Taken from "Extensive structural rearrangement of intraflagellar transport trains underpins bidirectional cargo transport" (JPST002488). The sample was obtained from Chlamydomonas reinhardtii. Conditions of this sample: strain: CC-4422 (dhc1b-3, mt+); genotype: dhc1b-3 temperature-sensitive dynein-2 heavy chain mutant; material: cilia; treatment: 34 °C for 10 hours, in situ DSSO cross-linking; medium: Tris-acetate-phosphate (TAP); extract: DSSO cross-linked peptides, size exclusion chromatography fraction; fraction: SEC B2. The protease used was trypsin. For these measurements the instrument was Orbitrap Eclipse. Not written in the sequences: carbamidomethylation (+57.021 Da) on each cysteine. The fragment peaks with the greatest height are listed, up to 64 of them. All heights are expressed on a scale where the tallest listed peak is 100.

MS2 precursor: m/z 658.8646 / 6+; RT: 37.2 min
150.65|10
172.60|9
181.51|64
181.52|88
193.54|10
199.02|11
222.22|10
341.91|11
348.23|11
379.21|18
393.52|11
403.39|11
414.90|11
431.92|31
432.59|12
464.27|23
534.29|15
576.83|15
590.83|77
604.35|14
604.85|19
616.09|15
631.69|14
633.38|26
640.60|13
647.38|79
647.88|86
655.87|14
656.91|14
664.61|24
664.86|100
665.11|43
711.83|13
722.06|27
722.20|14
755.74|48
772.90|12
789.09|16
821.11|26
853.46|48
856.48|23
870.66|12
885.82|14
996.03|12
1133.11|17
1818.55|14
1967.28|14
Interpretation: NAHVVVHVPNLLPPPVTTGDVTTRPEPHLLNTMLLR
How sure: 90%
Formula: C177H291N51O49S; Calculated monoisotopic mass: 3947.1567 Da; Mass error: -3.2 ppm; Bond coverage: 11 of 35; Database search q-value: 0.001; Protein: IQCH-like ATP-grasp domain-containing protein (CHLRE_10g440950v5, A0A2K3DAH7); Neutral mass: 3947.144 Da; Order taken from the database: N1-H7, P9-N10, P15-V16, T18-E26, P27-N31, T32-R36
Peak identities: [(379.21, "b7++"), (431.92, "b12+++"), (464.27, "b13+++"), (534.29, "b10++"), (590.83, "b11++"), (604.35, "y10++"), (604.85, "y10++ isotope"), (633.38, "y5"), (647.38, "b12++"), (647.88, "b12++ isotope"), (655.87, "parent-H2O^6"), (722.06, "y19+++"), (755.74, "y20+++"), (821.11, "y22+++"), (853.46, "y23+++"), (856.48, "b8"), (885.82, "y24+++"), (1133.11, "y20++")]